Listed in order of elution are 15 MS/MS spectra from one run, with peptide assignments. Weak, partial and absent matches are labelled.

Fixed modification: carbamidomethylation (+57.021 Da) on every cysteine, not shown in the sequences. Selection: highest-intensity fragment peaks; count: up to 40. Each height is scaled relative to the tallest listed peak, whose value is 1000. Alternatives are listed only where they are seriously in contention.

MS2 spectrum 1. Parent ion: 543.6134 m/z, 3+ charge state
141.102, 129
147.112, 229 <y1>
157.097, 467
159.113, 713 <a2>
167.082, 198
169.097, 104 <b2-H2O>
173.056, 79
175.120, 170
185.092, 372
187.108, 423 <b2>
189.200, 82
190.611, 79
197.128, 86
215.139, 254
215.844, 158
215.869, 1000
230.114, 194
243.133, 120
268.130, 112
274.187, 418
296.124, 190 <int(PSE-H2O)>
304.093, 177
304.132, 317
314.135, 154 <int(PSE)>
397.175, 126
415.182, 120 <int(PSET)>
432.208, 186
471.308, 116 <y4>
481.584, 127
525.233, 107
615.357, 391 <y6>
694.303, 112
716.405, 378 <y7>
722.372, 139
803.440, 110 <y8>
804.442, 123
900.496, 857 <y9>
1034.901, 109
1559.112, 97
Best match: VSPSETQPSTGSRPAK
Probability: 0.90

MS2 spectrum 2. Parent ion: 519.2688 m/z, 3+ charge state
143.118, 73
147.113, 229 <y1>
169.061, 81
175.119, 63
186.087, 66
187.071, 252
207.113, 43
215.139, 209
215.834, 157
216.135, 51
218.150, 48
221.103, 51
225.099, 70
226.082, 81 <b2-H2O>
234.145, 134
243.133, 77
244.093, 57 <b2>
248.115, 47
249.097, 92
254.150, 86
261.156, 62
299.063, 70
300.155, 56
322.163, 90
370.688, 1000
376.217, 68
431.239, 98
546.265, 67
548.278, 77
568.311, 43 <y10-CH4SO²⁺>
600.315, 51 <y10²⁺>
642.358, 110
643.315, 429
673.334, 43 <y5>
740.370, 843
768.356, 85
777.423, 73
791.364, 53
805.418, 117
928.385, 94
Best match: ENLGQVNKHEM[Oxidation]LK
Probability: 0.90

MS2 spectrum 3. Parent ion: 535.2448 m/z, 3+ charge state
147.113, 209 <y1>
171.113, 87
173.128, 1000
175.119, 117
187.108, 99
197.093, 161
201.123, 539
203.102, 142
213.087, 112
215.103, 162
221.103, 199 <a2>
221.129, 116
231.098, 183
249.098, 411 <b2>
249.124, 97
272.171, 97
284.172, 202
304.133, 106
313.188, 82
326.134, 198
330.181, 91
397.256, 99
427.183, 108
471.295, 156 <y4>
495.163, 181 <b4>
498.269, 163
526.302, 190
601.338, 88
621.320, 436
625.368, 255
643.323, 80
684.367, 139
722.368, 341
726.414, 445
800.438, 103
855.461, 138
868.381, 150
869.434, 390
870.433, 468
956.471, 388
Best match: [Gln->pyro-Glu]-QHMDVTGEDHPLNK
Probability: 0.90
Likely interfering peptide: ISFTGSTATGK/2 at m/z 535.28, with 201.123 is b2; 621.320 is y7; 722.368 is y8; 869.434 is y9; 956.471 is y10

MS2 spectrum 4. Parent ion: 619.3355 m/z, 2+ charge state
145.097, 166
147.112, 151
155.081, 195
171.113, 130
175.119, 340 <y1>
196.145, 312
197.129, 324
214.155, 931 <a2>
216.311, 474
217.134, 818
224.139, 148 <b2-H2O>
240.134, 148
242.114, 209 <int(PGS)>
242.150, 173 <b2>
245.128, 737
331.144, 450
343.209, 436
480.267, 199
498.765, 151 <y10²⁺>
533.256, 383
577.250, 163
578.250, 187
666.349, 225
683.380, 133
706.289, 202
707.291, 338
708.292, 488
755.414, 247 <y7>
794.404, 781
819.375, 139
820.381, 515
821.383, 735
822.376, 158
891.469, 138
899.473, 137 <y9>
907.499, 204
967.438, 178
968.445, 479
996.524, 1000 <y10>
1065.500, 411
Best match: QIPGSPANLANR
Probability: 0.90

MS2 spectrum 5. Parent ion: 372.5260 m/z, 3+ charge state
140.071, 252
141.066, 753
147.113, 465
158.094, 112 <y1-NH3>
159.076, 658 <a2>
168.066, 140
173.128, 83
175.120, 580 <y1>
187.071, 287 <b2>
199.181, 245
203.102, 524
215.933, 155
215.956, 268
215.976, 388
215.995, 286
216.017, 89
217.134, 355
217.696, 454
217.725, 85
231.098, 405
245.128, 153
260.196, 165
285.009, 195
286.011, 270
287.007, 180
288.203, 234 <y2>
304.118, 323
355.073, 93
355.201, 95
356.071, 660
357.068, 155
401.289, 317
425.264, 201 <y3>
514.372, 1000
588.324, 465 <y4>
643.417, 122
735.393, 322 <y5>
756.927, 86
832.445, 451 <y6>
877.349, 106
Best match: GEPPFYHLR
Probability: 0.99

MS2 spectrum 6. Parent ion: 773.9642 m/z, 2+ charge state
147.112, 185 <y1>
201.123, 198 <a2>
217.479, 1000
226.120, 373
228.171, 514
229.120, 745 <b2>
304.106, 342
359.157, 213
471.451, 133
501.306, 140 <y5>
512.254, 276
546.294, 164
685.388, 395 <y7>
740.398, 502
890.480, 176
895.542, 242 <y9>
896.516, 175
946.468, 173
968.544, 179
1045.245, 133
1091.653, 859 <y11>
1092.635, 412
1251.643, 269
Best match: EVVKPVPIPSPAVSK
Probability: 0.90

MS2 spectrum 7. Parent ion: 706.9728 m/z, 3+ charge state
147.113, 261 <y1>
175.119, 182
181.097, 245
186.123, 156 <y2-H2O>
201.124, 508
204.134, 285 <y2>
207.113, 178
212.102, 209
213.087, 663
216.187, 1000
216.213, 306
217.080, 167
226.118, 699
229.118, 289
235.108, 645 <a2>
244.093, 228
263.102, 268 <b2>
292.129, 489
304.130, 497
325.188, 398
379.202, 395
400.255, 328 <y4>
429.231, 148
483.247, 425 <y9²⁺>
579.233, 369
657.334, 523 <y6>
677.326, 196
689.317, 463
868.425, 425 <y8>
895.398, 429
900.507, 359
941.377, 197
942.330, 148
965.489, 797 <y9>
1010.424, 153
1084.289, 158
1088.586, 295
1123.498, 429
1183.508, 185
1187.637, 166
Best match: DFSEDQGYPDPPNPCPVGK
Probability: 0.90

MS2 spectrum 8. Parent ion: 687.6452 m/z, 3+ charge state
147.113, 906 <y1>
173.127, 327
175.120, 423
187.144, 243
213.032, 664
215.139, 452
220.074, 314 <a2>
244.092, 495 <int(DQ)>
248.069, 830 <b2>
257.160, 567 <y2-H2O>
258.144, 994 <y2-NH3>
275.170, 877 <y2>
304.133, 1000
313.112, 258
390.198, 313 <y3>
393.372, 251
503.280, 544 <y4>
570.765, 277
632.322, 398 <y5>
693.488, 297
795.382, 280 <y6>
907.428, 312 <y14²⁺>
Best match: SCSQEERIEFYELDQK
Probability: 0.90

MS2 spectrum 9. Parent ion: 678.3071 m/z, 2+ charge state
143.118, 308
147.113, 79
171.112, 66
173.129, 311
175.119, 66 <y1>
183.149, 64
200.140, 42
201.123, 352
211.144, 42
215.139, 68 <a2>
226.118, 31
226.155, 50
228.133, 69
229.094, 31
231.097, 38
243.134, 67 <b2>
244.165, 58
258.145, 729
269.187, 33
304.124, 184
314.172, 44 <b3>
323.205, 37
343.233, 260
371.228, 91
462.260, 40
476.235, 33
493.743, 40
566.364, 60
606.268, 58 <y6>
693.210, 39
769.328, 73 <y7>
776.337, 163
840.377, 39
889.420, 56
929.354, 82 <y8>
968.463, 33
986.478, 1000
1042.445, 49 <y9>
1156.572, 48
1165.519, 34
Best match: ELALCYGGMADR
Probability: 0.90
Likely interfering peptide: SLGIPLGQDAEEK/2 at m/z 678.85, with 147.113 is y1; 201.123 is b2; 258.145 is b3; 371.228 is b4; 476.235 is y4; 776.337 is y7; 889.420 is y8; 986.478 is y9

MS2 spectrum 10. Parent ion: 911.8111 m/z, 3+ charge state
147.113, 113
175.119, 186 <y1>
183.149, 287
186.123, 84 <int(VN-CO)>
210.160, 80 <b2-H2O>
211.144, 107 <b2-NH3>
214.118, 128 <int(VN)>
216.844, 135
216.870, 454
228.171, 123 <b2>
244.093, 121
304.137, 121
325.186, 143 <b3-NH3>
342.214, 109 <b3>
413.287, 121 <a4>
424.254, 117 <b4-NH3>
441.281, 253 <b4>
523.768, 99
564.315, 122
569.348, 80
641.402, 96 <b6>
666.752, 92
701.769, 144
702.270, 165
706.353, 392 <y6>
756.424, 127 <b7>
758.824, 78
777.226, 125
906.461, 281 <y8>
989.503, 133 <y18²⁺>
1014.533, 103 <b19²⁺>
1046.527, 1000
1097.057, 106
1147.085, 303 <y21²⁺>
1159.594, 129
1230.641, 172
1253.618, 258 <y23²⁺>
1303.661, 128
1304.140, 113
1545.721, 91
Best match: KVNVTVDYIRPASPATDTVPAFSER
Probability: 0.90

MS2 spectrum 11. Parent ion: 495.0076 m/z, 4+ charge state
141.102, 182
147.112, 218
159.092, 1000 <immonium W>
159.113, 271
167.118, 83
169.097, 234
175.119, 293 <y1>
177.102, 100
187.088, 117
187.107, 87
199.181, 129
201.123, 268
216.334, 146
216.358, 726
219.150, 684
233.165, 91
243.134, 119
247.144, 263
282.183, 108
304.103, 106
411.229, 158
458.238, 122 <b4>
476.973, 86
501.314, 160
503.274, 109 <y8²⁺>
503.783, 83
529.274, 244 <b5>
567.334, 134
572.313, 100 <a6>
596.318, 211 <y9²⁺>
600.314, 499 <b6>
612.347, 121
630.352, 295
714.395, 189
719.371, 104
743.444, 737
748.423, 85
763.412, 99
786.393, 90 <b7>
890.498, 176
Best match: SRVDAAWWAETLRPYR
Probability: 0.90

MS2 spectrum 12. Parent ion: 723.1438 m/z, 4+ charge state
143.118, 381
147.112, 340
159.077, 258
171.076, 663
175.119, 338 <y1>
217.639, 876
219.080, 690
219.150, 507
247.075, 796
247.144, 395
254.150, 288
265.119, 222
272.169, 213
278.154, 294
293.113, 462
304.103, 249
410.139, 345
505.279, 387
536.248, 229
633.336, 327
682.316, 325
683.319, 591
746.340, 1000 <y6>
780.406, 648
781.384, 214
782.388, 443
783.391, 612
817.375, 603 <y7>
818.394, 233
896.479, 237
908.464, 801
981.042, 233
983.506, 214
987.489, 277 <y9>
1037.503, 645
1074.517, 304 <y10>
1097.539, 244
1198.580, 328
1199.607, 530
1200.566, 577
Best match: RTIEGLRGPPPSGIATLVSGIAGEEQQR
Probability: 0.60
Likely interfering peptide: DMYEQFQNIMK/2 at m/z 723.82, with 147.112 is y1; 247.075 is b2; 278.154 is y2; 410.139 is b3; 505.279 is y4; 633.336 is y5; 780.406 is y6; 908.464 is y7; 1037.503 is y8; 1200.566 is y9

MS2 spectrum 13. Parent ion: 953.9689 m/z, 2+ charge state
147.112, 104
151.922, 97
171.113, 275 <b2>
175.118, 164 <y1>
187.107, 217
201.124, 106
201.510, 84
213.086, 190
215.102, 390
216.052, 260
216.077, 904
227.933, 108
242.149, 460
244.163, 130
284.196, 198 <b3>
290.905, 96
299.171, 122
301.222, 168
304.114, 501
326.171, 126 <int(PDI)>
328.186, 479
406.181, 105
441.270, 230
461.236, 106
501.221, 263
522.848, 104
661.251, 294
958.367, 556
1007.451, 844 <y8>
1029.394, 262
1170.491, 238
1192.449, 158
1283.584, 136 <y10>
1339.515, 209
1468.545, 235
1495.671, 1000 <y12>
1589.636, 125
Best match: VAIQPDIYPGNCWAFR
Probability: 0.90

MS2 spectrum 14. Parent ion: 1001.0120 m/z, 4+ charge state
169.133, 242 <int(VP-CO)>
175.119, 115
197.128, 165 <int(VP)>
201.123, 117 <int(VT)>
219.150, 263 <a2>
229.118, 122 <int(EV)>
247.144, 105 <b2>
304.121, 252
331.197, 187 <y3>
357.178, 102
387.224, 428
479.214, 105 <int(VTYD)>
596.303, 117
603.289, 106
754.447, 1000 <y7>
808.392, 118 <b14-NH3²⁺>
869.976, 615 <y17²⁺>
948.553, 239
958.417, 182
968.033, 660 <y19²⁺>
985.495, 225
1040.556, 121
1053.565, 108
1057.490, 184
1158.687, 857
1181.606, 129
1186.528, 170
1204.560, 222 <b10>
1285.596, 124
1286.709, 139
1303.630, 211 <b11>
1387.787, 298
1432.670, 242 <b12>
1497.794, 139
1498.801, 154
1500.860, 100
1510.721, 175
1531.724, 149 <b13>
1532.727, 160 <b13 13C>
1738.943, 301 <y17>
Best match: FVPREEGPYEVEVTYDGVPVPGSPFSLEAVPPTKPSK
Probability: 0.90

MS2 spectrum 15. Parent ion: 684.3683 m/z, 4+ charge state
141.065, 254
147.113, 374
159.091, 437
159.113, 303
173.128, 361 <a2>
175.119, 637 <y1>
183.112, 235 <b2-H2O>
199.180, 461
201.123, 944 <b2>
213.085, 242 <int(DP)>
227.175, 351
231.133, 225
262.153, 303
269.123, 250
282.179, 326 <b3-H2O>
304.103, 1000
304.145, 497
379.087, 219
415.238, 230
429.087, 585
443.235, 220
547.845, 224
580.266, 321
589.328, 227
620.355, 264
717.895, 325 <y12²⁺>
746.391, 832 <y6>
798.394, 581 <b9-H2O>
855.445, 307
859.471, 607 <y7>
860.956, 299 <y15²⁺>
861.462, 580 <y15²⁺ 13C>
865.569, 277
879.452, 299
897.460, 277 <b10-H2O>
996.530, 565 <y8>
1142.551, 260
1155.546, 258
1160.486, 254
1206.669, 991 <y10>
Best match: ISVGAETASVVGTQLDPIHLSIFSHR
Probability: 0.90

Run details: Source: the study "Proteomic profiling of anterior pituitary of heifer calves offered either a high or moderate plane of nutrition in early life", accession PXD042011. The biological material was derived from Bos taurus. The study asks how an enhanced plane of nutrition in early life affects the anterior pituitary proteome of heifer calves. Calves were fed a high or moderate plane of nutrition from 3 to 21 weeks of age. Anterior pituitary tissue was then harvested for label-free proteomics. The sample: material: anterior pituitary; time: 21 weeks of age. Digestion of the proteins employed trypsin. Instrument: Q Exactive HF (fragmentation by HCD).